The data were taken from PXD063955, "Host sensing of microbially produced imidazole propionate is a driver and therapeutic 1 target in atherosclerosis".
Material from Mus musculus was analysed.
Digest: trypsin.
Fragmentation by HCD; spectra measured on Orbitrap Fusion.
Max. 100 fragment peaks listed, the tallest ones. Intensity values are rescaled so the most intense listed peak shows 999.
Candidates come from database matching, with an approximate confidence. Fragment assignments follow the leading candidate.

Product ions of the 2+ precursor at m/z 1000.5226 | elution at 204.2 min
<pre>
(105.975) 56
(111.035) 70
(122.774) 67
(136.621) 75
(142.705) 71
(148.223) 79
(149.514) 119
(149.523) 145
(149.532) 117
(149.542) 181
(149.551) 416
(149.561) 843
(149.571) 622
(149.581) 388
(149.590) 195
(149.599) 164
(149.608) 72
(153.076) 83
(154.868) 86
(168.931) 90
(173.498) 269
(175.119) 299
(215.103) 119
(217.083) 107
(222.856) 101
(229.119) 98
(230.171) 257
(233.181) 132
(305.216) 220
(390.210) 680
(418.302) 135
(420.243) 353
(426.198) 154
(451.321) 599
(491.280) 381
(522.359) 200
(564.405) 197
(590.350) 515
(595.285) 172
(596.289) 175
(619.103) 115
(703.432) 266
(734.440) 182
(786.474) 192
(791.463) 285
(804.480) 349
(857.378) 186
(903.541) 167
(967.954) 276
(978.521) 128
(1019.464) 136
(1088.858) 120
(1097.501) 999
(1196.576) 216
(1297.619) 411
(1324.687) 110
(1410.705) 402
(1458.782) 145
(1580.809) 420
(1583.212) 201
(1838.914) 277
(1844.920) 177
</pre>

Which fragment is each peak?
| m/z | ion |
|---|---|
| 175.119 | y1 |
| 305.216 | cleaved tag |
| 390.210 | y3 |
| 420.243 | b1 |
| 491.280 | b2 |
| 590.350 | b3 |
| 703.432 | b4 |
| 786.474 | b5-H2O |
| 804.480 | b5 |
| 903.541 | b6 |
| 1097.501 | y9 |
| 1196.576 | y10 |
| 1297.619 | y11 |
| 1410.705 | y12 |
| 1580.809 | y14 |

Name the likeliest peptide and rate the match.
(tmtpro)-N(deam)AVITVPAYFNDSQR, 99%

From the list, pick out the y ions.
y1, y3, y9, y10, y11, y12 and y14.